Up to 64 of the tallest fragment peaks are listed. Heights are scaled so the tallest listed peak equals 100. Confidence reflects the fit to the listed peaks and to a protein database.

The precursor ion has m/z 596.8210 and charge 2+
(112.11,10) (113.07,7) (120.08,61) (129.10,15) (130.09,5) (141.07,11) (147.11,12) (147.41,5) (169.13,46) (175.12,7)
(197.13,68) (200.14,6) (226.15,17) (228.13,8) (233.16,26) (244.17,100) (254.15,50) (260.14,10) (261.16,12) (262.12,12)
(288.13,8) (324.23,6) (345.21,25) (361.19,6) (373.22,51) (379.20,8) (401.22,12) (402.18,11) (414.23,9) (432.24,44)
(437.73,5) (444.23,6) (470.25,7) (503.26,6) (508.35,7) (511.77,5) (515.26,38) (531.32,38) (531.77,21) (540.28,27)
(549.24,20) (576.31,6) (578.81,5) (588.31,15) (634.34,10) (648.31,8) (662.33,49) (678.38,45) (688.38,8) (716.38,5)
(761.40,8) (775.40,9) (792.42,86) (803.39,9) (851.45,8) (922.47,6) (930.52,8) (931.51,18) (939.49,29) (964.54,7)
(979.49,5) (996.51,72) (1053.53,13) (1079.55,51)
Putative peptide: [Delta:H(2)C(2)]-LGGFNFVSTPK
Estimated probability: 85%
Intensity explained: 73% | Bonds covered: 10 of 10 | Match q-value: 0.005 | Measured neutral mass: 1191.627 Da | Residues the ladder does not order: none
Assigned peaks:
(112.11,10)[a1] (113.07,7)[unknown] (120.08,61)[F immonium] (129.10,15)[y1-H2O] (130.09,5)[y1-NH3] (141.07,11)[unknown] (147.11,12)[y1] (147.41,5)[unknown] (169.13,46)[a2] (175.12,7)[unknown]
(197.13,68)[b2] (200.14,6)[unknown] (226.15,17)[a3] (228.13,8)[unknown] (233.16,26)[unknown] (244.17,100)[y2] (254.15,50)[b3] (260.14,10)[unknown] (261.16,12)[unknown] (262.12,12)[int FN]
(288.13,8)[unknown] (324.23,6)[unknown] (345.21,25)[y3] (361.19,6)[int NFV] (373.22,51)[a4] (379.20,8)[unknown] (401.22,12)[b4] (402.18,11)[unknown] (414.23,9)[y4-H2O] (432.24,44)[y4]
(437.73,5)[unknown] (444.23,6)[unknown] (470.25,7)[y8++] (503.26,6)[unknown] (508.35,7)[unknown] (511.77,5)[unknown] (515.26,38)[b5] (531.32,38)[y5] (531.77,21)[unknown] (540.28,27)[unknown]
(549.24,20)[unknown] (576.31,6)[unknown] (578.81,5)[unknown] (588.31,15)[precursor-NH3++] (634.34,10)[a6] (648.31,8)[unknown] (662.33,49)[b6] (678.38,45)[y6] (688.38,8)[unknown] (716.38,5)[unknown]
(761.40,8)[b7] (775.40,9)[y7-NH3] (792.42,86)[y7] (803.39,9)[unknown] (851.45,8)[unknown] (922.47,6)[y8-NH3] (930.52,8)[unknown] (931.51,18)[unknown] (939.49,29)[y8] (964.54,7)[unknown]
(979.49,5)[y9-NH3] (996.51,72)[y9] (1053.53,13)[y10] (1079.55,51)[unknown]

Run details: Conditions of this sample: run type: standard; material: synthetic tryptic peptide pool. Instrument and fragmentation method: Orbitrap Fusion ETD, HCD. Origin: chemical peptide synthesis.